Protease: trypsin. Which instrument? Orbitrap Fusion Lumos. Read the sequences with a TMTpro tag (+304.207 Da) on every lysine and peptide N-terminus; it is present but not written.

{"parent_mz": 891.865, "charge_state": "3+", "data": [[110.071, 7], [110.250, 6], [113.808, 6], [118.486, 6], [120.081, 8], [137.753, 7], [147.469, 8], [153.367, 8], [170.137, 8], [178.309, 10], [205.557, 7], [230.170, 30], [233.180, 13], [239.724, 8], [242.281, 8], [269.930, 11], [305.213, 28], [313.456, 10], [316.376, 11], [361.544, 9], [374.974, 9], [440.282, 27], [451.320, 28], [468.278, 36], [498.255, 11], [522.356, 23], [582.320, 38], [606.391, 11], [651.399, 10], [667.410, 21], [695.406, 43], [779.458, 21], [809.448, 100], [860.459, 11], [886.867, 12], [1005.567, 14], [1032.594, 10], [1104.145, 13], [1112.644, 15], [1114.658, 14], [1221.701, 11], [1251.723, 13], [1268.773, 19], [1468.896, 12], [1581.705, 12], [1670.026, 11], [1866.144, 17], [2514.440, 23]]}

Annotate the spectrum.
y1 (451.320), y2 (522.356), y3 (651.399), y4 (779.458), y6 (1268.773), y8 (1468.896), b1 (468.278), b2 (582.320), b3 (695.406), b4 (809.448), b6 (1005.567), a1 (440.282), a3 (667.410), intact tag (305.213)

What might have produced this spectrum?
{"YNINPVSLTVGKQEAK": 0.99}